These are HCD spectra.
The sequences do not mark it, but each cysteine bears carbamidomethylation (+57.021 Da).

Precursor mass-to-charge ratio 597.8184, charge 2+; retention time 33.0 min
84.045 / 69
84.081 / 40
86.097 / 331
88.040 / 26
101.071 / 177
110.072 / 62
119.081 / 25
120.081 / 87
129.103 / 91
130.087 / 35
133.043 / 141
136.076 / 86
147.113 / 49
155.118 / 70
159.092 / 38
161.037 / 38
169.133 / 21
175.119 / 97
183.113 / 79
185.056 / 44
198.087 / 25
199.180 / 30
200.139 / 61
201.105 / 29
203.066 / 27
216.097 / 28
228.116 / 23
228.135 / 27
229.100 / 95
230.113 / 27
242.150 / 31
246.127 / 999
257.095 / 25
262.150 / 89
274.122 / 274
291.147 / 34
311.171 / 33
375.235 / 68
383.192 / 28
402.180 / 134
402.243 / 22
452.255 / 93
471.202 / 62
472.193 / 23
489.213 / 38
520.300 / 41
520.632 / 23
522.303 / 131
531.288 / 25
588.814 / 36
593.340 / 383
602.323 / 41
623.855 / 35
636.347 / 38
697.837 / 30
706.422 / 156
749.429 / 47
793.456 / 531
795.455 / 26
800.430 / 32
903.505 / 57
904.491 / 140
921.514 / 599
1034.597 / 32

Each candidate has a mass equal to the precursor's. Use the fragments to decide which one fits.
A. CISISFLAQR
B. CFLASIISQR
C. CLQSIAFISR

C, which is CLQSIAFISR.

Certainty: very strong, 99%
Fragment assignments:
immonium Q-NH3	84.045
immonium L/I	86.097
immonium Q	101.071
immonium F	120.081
a1+	133.043
y1+	175.119
int(QS-H2O)	198.087
int(QS)	216.097
int(LQ)	242.150
a2+	246.127
y2+	262.150
b2+	274.122
y3+	375.235
b3+	402.180
y8-H2O++	452.255
b4-H2O+	471.202
b4+	489.213
y4+	522.303
p-H2O++	588.814
y5+	593.340
y6+	706.422
y7+	793.456
y8-H2O+	903.505
y8-NH3+	904.491
y8+	921.514
y9+	1034.597